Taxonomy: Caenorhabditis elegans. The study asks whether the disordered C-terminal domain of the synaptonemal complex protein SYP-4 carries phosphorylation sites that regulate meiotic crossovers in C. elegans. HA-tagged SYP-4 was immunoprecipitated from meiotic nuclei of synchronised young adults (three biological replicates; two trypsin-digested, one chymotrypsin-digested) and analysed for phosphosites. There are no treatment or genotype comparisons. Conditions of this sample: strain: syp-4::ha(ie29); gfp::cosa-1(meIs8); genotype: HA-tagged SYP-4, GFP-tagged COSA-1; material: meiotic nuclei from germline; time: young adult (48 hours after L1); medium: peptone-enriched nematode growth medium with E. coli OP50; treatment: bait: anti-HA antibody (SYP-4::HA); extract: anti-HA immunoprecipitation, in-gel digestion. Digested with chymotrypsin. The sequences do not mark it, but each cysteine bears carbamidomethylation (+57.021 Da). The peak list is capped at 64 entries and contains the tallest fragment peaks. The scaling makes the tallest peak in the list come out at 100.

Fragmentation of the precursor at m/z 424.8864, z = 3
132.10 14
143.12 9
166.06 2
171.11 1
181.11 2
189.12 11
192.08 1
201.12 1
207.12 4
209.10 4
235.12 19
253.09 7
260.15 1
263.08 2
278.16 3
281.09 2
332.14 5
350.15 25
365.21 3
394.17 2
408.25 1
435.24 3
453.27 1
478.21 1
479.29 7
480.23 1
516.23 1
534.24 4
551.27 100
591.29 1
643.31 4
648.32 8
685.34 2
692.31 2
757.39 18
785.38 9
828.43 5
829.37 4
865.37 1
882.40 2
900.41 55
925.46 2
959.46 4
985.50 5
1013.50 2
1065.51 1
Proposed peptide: AHRADPHDIAGL [0.99]
Elemental formula: C54H85N19O17
Calculated mass: 1271.6371 Da
Precursor error: +0.2 ppm
Matched intensity: 81%
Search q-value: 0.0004
Source protein: 32 kDa beta-galactoside-binding lectin (lec-1, P36573)
Protein positions: 254-265
Protein's organism: Caenorhabditis elegans
Precursor neutral mass: 1271.637 Da
Order not fixed by the main ion series: A1-H2, A4-D5
Fragment matches: y1 at 132.10, y2-H2O at 171.11, a2 at 181.11, y2 at 189.12, internal PH-CO at 207.12, b2 at 209.10, internal PH at 235.12, internal HD at 253.09, internal DPH at 350.15, b3 at 365.21, internal HRAD at 480.23, b5-NH3 at 534.24, b5 at 551.27, internal PHDIAG at 591.29, b6 at 648.32, a7 at 757.39, b7 at 785.38, b8-H2O at 882.40, b8 at 900.41, a9 at 985.50, b9 at 1013.50